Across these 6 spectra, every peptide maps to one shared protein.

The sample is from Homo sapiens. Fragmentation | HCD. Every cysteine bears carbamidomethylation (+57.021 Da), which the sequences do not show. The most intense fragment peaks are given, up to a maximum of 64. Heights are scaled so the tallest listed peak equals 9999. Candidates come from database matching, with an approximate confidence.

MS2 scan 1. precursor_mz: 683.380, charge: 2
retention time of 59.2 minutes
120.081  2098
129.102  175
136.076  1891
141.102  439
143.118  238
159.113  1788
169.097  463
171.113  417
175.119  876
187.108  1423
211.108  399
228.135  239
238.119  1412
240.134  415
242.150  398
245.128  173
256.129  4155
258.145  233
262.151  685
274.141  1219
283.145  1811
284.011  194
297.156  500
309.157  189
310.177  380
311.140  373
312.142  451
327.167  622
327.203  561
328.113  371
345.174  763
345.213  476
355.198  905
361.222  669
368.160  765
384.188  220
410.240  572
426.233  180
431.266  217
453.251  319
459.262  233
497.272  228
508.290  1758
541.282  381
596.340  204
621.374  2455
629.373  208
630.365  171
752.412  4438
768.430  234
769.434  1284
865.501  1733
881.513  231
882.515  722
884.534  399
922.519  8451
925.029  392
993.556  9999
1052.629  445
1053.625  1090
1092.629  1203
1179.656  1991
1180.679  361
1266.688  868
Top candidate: VSSVAGLMLFVSR [firm]
Matched peaks: 120.081 -> imm F | 143.118 -> int(VA-28) | 159.113 -> a2 | 169.097 -> b2-18 | 171.113 -> int(VA) | 175.119 -> y1 | 187.108 -> b2 | 228.135 -> int(VAG) | 240.134 -> int(SVA-18) | 242.150 -> int(AGL) | 245.128 -> y2-17 | 256.129 -> b3-18 | 258.145 -> int(SVA) | 262.151 -> y2 | 274.141 -> b3 | 345.174 -> int(SSVA) | 355.198 -> b4-18 | 361.222 -> y3 | 426.233 -> b5-18 | 453.251 -> y8-17^2 | 508.290 -> y4 | 596.340 -> b7-18 | 621.374 -> y5 | 752.412 -> y6 | 865.501 -> y7 | 922.519 -> y8 | 993.556 -> y9 | 1092.629 -> y10 | 1179.656 -> y11 | 1266.688 -> y12

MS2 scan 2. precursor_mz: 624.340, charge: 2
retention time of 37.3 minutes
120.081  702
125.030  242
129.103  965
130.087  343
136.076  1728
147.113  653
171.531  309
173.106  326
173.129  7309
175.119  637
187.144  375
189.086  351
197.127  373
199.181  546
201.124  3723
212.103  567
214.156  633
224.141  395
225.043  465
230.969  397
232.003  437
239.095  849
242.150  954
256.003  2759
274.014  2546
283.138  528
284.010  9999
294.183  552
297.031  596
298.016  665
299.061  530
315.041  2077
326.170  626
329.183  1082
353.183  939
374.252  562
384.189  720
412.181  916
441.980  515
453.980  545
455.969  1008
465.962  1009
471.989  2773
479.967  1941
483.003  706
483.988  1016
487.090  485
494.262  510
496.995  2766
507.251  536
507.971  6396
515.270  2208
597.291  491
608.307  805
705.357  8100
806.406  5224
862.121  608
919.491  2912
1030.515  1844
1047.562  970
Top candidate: TVQLTPNAEFK [good]
Matched peaks: 120.081 -> imm F | 129.103 -> y1-18 | 130.087 -> y1-17 | 147.113 -> y1 | 173.129 -> a2 | 201.124 -> b2 | 212.103 -> int(PN) | 214.156 -> int(QL-28) | 242.150 -> int(QL) | 283.138 -> int(PNA) | 294.183 -> y2 | 329.183 -> b3 | 353.183 -> y6^2 | 384.189 -> int(TPNA) | 412.181 -> int(PNAE) | 494.262 -> y4 | 515.270 -> y9-18^2 | 608.307 -> y5 | 705.357 -> y6 | 806.406 -> y7 | 919.491 -> y8 | 1030.515 -> y9-17

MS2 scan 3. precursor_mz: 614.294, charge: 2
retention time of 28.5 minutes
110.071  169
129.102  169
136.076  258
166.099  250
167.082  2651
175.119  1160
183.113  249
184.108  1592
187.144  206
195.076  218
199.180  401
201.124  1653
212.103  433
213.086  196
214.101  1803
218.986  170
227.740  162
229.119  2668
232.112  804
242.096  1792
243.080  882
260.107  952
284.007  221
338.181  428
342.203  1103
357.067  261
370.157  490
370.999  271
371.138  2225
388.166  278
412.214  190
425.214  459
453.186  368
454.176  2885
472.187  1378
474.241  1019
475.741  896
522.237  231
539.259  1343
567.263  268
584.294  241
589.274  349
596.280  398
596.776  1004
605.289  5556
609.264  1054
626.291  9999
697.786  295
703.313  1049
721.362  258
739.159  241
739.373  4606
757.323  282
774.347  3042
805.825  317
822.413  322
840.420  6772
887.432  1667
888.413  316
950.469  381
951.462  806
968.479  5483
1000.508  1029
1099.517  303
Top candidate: QMQTISNSYR [firm]
Matched peaks: 136.076 -> imm Y | 175.119 -> y1 | 183.113 -> int(IS-18) | 201.124 -> int(IS) | 232.112 -> a2 | 242.096 -> b2-18 | 243.080 -> b2-17 | 260.107 -> b2 | 338.181 -> y2 | 370.157 -> b3-18 | 371.138 -> b3-17 | 388.166 -> b3 | 425.214 -> y3 | 472.187 -> b4-17 | 474.241 -> int(MQTI) | 475.741 -> y8-18^2 | 522.237 -> y4-17 | 539.259 -> y4 | 584.294 -> b5-18 | 605.289 -> p-18^2 | 609.264 -> y5-17 | 626.291 -> y5 | 721.362 -> y6-18 | 739.373 -> y6 | 822.413 -> y7-18 | 840.420 -> y7 | 950.469 -> y8-18 | 951.462 -> y8-17 | 968.479 -> y8 | 1099.517 -> y9

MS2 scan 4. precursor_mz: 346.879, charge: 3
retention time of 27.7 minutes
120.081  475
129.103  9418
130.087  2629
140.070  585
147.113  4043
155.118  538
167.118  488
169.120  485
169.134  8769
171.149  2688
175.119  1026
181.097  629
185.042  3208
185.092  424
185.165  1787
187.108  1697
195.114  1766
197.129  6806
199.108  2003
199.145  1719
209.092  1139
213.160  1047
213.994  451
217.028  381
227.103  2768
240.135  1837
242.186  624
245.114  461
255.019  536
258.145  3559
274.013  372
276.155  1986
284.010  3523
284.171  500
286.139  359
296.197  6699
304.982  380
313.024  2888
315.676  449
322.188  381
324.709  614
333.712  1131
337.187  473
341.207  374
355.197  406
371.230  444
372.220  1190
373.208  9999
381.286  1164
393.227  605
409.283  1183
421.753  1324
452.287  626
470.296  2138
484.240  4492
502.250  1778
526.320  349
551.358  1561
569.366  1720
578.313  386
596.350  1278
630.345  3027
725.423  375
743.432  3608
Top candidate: PVVLKEPEK [firm]
Matched peaks: 129.103 -> y1-18 | 130.087 -> y1-17 | 147.113 -> y1 | 169.134 -> a2 | 171.149 -> int(VV-28) | 185.165 -> int(VL-28) | 187.108 -> y3^2 | 197.129 -> b2 | 199.108 -> int(EP-28) | 199.145 -> int(VV) | 209.092 -> int(EP-18) | 213.160 -> int(VL) | 227.103 -> int(EP) | 242.186 -> int(LK) | 258.145 -> y2-18 | 276.155 -> y2 | 296.197 -> b3 | 315.676 -> y5^2 | 324.709 -> b6-18^2 | 333.712 -> b6^2 | 341.207 -> p-17^3 | 355.197 -> y3-18 | 371.230 -> int(LKE) | 372.220 -> y6^2 | 373.208 -> y3 | 381.286 -> a4 | 409.283 -> b4 | 421.753 -> y7^2 | 470.296 -> int(VLKE) | 484.240 -> y4-18 | 502.250 -> y4 | 630.345 -> y5 | 725.423 -> y6-18 | 743.432 -> y6

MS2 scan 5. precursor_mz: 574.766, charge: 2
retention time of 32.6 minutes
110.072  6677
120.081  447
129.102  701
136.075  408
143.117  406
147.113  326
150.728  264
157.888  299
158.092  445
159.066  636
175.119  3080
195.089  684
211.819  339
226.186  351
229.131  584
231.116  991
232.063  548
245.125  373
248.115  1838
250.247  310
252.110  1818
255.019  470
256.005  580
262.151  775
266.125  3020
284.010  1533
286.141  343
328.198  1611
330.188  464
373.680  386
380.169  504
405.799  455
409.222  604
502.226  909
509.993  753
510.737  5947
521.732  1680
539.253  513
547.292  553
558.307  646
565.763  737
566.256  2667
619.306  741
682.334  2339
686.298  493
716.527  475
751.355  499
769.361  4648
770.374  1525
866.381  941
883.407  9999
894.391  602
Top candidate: AGHNSSWFSR [firm]
Matched peaks: 110.072 -> imm H | 120.081 -> imm F | 158.092 -> y1-17 | 175.119 -> y1 | 195.089 -> int(GH) | 245.125 -> y2-17 | 248.115 -> b3-18 | 252.110 -> int(HN) | 262.151 -> y2 | 266.125 -> b3 | 380.169 -> b4 | 409.222 -> y3 | 502.226 -> y8-17^2 | 510.737 -> y8^2 | 539.253 -> y9^2 | 565.763 -> p-18^2 | 566.256 -> p-17^2 | 682.334 -> y5 | 751.355 -> y6-18 | 769.361 -> y6 | 866.381 -> y7-17 | 883.407 -> y7

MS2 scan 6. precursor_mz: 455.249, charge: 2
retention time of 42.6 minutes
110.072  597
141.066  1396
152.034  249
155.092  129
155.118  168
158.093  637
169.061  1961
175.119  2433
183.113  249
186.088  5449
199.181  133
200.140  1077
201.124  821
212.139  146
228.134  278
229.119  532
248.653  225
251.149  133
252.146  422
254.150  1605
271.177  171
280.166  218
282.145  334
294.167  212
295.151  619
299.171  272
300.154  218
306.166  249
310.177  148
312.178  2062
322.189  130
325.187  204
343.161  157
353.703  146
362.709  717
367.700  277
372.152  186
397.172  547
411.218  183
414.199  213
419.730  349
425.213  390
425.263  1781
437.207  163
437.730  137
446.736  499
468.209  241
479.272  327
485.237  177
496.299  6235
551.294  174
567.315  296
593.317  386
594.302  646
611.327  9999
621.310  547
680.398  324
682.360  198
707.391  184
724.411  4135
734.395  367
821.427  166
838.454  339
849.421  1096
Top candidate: ANIDAIHR [firm]
Matched peaks: 110.072 -> imm H | 158.093 -> a2 | 169.061 -> b2-17 | 175.119 -> y1 | 186.088 -> b2 | 200.140 -> int(NI-28) | 201.124 -> int(ID-28) | 228.134 -> int(NI) | 229.119 -> int(ID) | 248.653 -> y4^2 | 251.149 -> int(IH) | 271.177 -> a3 | 282.145 -> b3-17 | 294.167 -> y2-18 | 295.151 -> y2-17 | 299.171 -> b3 | 300.154 -> int(IDA) | 306.166 -> y5^2 | 312.178 -> y2 | 322.189 -> int(AIH) | 343.161 -> int(NID) | 353.703 -> y6-18^2 | 362.709 -> y6^2 | 397.172 -> b4-17 | 411.218 -> y7-17^2 | 414.199 -> b4 | 419.730 -> y7^2 | 425.263 -> y3 | 446.736 -> p-17^2 | 468.209 -> b5-17 | 479.272 -> y4-17 | 485.237 -> b5 | 496.299 -> y4 | 593.317 -> y5-18 | 594.302 -> y5-17 | 611.327 -> y5 | 707.391 -> y6-17 | 724.411 -> y6 | 821.427 -> y7-17 | 838.454 -> y7

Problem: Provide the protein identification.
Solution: Cas scaffolding protein family member 4 (CASS4, Q9NQ75).

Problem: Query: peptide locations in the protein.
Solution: PVVLKEPEK (183-191), AGHNSSWFSR (377-386), VSSVAGLMLFVSR (452-464), ANIDAIHR (474-481), QMQTISNSYR (519-528), TVQLTPNAEFK (597-607).

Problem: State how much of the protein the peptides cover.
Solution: Together they cover 61 out of 786 residues (8%).